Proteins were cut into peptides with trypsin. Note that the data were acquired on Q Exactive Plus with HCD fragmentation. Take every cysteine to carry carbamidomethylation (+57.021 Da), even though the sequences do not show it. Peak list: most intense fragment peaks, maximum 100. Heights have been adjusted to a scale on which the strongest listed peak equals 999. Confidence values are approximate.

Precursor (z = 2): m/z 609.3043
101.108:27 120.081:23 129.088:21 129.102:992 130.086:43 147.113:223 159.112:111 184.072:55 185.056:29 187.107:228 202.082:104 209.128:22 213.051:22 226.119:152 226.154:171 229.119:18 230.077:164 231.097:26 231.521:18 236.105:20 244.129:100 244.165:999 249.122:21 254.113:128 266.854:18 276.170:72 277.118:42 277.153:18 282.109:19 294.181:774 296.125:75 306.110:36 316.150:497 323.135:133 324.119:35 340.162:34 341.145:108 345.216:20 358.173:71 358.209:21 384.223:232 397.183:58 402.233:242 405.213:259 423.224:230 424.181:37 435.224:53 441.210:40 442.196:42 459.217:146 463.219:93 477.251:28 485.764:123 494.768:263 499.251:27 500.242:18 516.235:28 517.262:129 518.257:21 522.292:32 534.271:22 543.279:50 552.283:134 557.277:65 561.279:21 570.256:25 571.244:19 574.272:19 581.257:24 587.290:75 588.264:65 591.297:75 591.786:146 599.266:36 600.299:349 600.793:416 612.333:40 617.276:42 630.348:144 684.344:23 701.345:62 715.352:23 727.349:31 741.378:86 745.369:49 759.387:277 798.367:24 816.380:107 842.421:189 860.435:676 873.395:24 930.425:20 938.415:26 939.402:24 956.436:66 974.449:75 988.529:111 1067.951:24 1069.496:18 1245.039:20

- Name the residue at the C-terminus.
  K, lysine.

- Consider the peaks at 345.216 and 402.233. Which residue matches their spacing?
  Observed 57.017, residue mass 57.021, matched to glycine (G).

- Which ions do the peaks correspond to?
  101.108,imm(K)
129.102,y1-18
130.086,y1-17
147.113,y1
202.082,a2
213.051,b2-17
226.154,y2-18
229.119,internal ID
230.077,b2
231.097,internal TE
244.129,internal DK
244.165,y2
340.162,b3-18
341.145,b3-17
345.216,y3
358.173,b3
384.223,y4-18
402.233,y4
441.210,b4-18
442.196,b4-17
459.217,b4
485.764,y9-18(2+)
494.768,y9(2+)
499.251,y5-18
517.262,y5
543.279,y10-18(2+)
552.283,y10(2+)
570.256,b5-18
588.264,b5
600.299,p-18(2+)
600.793,p-17(2+)
612.333,y6-18
630.348,y6
701.345,b6
741.378,y7-18
759.387,y7
798.367,b7-18
816.380,b7
842.421,y8-18
860.435,y8
873.395,b8
956.436,b9-18
974.449,b9
988.529,y9

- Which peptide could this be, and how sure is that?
  NDKTEIDGTPK - 0.99

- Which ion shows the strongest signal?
  mz=244.165; ion=y2; description=the last 2 residues (PK), charge 1+

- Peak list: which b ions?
  b2, b3, b4, b5, b6, b7, b8 and b9.

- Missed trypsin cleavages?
  Count: 1. Location: after K3.